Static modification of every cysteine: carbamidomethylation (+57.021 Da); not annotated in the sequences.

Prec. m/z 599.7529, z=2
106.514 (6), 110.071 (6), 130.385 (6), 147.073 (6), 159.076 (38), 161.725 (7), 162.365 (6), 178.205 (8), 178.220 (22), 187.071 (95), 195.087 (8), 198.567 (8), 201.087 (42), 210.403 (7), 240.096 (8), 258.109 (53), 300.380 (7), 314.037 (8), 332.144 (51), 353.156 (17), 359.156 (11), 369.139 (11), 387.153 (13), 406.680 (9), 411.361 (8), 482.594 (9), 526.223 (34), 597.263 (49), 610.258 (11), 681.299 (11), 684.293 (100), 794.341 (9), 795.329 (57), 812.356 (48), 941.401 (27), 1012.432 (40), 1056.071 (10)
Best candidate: GEAEQSAGHPSE [secure]
PTMs: none; Matched intensity: 84%
Fragment annotation:
684.293,y7
187.071,b2
795.329,y8-NH3
258.109,b3
332.144,y3
597.263,y6
812.356,y8
201.087,int(EA)
1012.432,y10
159.076,a2
526.223,y5
941.401,y9
353.156,int(SAGH)
387.153,b4
359.156,a4
369.139,b4-H2O
406.680,y8^2
794.341,y8-H2O
240.096,b3-H2O
195.087,int(GH)
110.071,imm H

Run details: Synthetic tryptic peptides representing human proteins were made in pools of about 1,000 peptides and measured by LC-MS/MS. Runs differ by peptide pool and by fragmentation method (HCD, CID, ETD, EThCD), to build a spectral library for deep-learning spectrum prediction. Sample conditions: run type: standard; material: synthetic tryptic peptide pool. Tandem mass spectra were obtained on Orbitrap Fusion ETD by means of HCD fragmentation. Source: synthetic peptides.